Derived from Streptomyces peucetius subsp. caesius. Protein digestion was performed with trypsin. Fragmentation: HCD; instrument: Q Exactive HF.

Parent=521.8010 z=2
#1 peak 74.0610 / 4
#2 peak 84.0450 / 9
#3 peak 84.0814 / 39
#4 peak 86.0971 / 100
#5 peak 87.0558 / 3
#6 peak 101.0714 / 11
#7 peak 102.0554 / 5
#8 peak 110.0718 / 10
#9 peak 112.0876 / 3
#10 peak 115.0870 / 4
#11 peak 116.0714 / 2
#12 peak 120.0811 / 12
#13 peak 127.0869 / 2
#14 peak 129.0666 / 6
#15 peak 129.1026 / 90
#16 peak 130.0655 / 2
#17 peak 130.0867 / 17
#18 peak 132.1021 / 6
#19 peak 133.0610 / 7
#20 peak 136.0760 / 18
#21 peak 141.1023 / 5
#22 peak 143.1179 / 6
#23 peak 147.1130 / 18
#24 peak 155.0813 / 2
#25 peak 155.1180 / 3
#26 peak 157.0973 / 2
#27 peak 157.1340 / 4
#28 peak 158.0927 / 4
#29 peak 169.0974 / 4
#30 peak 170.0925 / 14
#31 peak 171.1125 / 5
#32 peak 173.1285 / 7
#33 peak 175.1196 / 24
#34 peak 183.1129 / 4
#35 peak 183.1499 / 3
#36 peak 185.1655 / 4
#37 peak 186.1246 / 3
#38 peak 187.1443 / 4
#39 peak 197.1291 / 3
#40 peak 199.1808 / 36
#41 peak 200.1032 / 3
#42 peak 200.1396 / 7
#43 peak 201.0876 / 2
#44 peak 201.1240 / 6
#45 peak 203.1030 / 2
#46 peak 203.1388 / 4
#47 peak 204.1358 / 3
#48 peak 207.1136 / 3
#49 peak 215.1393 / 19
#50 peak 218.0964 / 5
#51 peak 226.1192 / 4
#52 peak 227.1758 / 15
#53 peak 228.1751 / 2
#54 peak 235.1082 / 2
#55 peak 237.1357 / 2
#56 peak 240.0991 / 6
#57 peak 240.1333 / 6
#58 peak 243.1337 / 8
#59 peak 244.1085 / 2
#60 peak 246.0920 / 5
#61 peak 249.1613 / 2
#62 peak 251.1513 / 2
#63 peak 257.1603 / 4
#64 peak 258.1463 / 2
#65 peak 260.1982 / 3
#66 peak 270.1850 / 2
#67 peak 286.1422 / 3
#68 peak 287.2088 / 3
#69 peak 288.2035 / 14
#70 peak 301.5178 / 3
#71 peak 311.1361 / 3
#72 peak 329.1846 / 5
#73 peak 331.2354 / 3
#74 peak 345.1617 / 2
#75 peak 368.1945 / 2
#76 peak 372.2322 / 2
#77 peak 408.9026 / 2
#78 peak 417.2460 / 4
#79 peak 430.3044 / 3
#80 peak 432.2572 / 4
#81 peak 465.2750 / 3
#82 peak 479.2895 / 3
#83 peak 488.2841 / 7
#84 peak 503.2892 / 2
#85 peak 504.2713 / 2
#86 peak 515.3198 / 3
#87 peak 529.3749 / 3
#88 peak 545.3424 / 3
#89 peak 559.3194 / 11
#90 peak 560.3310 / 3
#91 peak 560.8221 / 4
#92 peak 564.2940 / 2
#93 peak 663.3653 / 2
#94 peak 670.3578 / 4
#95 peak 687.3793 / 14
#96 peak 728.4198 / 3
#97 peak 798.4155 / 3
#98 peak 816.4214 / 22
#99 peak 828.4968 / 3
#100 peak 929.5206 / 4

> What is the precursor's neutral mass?
1041.587 Da [(m/z − 1.00728) × 2].

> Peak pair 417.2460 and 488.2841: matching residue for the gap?
A gap of 71.0381 fits alanine (A), residue mass 71.0371.

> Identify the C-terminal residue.
Arginine, R.

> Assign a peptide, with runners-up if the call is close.
1. ILEQAAEIR (prob. 99%)

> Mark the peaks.
86.10	imm L/I
199.18	a2
175.12	y1
816.42	y7
227.18	b2
687.38	y6
288.20	y2
559.32	y5
101.07	imm Q
84.05	imm E-H2O
488.28	y4
102.06	imm E
417.25	y3
158.09	y1-NH3
670.36	y6-NH3
798.42	y7-H2O
112.09	imm R-NH3